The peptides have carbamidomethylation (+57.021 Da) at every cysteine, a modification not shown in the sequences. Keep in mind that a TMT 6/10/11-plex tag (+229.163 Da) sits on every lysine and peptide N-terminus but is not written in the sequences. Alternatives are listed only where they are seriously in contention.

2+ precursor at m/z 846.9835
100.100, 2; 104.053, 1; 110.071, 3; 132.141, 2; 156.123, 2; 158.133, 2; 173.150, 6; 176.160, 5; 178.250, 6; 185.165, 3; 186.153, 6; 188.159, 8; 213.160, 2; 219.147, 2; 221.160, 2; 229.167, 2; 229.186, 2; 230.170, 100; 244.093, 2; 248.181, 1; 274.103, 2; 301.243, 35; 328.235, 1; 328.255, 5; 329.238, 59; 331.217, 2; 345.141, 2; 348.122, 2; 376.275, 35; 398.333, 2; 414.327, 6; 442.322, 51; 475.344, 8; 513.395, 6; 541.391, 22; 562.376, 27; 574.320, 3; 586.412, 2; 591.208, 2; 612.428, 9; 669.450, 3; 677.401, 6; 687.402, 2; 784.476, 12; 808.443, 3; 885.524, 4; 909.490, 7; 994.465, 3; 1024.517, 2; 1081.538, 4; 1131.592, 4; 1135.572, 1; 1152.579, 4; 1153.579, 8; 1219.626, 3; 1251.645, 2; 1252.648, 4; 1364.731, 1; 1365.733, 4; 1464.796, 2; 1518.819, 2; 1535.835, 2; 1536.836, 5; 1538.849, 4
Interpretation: VLVAGDTMDSVK
Estimated confidence: 99%
Mods: only the fixed ones
Calculated monoisotopic mass: 1691.9534 Da
Error: -0.5 ppm
Intensity explained: 80%
Neutral mass: 1691.952 Da
Stretches of unproven order: none
Peak labels: 104.053 Imm-M, 185.165 int LV-28, 213.160 int LV, 230.170 tag ion, 244.093 int AGD, 274.103 int GDT, 301.243 a1, 329.238 b1, 345.141 int AGDT, 348.122 int DTM, 376.275 y1, 414.327 a2, 442.322 b2, 475.344 y2, 513.395 a3, 541.391 b3, 562.376 y3, 612.428 b4, 669.450 b5, 677.401 y4, 784.476 b6, 808.443 y5, 885.524 b7, 909.490 y6, 1024.517 y7, 1081.538 y8, 1131.592 b9, 1152.579 y9, 1251.645 y10, 1364.731 y11

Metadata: The sample was prepared from Homo sapiens. Digestion: trypsin. Acquisition instrument: Q Exactive.